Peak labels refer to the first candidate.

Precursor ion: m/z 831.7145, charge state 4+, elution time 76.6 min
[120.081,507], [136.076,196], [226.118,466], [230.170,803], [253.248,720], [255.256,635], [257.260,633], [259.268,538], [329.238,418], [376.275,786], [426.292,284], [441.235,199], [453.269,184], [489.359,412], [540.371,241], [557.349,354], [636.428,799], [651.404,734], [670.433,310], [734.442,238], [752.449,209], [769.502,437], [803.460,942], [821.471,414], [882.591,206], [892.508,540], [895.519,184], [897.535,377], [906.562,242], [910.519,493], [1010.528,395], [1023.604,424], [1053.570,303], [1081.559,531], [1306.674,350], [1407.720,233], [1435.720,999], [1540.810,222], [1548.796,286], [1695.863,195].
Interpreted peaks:
230.170 → whole tag
636.428 → y3
376.275 → y1
651.404 → b4
892.508 → b7-H2O
120.081 → imm F
910.519 → b7
1023.604 → b8
329.238 → b1
821.471 → b6-H2O
489.359 → y2
426.292 → b2
906.562 → y6
734.442 → b5-H2O
752.449 → b5
Best hit: (tmt)-VPPQTSAIITNDGVGINPQQSAGNVFLK(tmt) - 0.90
Formula: C142[13C]8H245N37[15N]2O45
Theoretical neutral mass: 3322.8291 Da
Share of listed intensity explained: 42%
Bonds covered: 10 of 27
Taxon: Pisum sativum
Observed mass: 3322.829 Da
Order taken from the database: P3-Q4, S6-A7, I9-A22, G23-V25

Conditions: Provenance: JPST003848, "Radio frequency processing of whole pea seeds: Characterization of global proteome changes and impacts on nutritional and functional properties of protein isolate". The origin of the sample is Lathyrus oleraceus subsp. oleraceus. Conditions of this sample: material: seed protein isolate. The proteins had been digested by trypsin. Source instrument: Q Exactive.